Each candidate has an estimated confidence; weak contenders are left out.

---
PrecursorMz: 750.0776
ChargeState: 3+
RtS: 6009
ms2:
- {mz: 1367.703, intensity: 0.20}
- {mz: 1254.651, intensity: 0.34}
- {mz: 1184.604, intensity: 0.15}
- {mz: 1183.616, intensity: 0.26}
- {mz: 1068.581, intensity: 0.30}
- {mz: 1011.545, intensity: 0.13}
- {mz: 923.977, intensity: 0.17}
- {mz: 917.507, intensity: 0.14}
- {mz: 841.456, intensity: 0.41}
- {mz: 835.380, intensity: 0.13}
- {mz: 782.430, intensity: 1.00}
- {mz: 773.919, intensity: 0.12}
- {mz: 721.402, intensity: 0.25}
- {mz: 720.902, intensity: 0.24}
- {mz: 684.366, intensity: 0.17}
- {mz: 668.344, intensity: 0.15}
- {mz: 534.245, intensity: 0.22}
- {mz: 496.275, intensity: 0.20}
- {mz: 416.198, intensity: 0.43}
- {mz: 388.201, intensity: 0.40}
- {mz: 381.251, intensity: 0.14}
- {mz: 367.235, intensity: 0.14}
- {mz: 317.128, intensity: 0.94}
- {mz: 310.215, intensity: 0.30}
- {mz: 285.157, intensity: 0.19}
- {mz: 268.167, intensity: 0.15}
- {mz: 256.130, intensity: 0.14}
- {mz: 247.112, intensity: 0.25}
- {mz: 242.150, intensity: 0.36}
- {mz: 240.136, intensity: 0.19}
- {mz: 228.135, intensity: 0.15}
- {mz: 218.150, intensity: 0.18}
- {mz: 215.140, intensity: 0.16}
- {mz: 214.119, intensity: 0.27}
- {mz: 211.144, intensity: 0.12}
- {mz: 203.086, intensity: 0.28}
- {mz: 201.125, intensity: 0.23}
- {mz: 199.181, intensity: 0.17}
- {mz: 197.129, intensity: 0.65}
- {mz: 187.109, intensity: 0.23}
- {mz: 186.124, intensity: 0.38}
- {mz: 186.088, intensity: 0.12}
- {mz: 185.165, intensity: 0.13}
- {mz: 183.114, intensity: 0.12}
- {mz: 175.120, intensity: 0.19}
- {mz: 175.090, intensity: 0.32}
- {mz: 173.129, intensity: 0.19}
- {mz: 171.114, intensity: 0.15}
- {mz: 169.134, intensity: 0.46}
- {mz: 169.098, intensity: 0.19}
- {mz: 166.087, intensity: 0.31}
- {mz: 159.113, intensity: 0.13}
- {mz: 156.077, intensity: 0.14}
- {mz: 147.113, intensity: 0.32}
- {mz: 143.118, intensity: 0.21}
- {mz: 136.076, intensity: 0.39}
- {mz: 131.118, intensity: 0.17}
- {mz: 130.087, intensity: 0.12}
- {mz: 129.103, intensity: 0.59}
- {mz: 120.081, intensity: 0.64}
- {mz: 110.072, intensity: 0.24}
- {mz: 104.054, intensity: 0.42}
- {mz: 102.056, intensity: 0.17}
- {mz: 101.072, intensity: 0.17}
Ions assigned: 147.113 y1 +K, 841.456 y8, 1068.581 y11 +GGI, 1183.616 y12 +D, 1254.651 y13 +A, 684.366 y14 2+ +I, 203.086 b2 +MA, 317.128 b3 +N, 416.198 b4 +V, 782.430 b8, 129.103 y1-H2O, 130.087 y1-NH3, 773.919 y16-NH3 2+, 668.344 b7-NH3, 175.090 a2, 388.201 a4, 228.135 internal-GGI, 268.167 internal-GIP, 285.157 internal-ANV, 310.215 internal-IPV, 367.235 internal-VGIP, 381.251 internal-PVIA, 496.275 internal-PVIAD, 104.054 M immonium, 110.072 H immonium
Rank 1: MANVVGIPVIADGGISNSGHIVK
Estimated probability: 99%
PTMs: none | Precursor error: +2.9 ppm | Matched intensity: 48% | Cleavages seen: 10 of 22

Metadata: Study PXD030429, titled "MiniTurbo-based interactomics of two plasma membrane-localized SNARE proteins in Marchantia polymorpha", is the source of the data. Taxon: Marchantia polymorpha. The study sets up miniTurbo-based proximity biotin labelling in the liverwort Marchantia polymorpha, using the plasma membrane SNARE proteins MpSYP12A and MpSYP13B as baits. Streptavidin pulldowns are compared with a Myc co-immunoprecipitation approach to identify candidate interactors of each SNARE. Digestion protease: trypsin. The mass spectrometer used was Q Exactive, with HCD as the fragmentation method.